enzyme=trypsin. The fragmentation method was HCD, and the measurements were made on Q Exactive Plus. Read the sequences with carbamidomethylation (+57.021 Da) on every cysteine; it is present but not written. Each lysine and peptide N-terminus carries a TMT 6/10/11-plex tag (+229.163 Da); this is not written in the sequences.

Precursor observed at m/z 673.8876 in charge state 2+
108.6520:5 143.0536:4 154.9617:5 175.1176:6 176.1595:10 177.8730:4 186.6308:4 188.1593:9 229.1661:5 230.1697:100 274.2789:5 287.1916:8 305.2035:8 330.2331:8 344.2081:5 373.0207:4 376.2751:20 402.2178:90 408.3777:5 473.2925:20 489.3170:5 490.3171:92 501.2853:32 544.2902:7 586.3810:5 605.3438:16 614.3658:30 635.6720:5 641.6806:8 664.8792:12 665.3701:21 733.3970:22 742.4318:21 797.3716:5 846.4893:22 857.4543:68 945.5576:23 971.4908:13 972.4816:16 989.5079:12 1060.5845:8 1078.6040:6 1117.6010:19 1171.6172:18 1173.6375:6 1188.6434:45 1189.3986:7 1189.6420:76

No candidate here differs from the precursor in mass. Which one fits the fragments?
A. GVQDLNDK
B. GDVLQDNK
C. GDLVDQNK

B - GDVLQDNK. Counting the matched b and y ions gives 6 for A, 14 for B and 10 for C.

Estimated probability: 99%
Ions assigned: 230.1697 [tag ion], 287.1916 [b1], 376.2751 [y1], 402.2178 [b2], 473.2925 [a3], 490.3171 [y2], 501.2853 [b3], 605.3438 [y3], 614.3658 [b4], 664.8792 [prec-H2O^2+], 665.3701 [prec-NH3^2+], 733.3970 [y4], 742.4318 [b5], 846.4893 [y5], 857.4543 [b6], 945.5576 [y6], 971.4908 [b7], 1060.5845 [y7]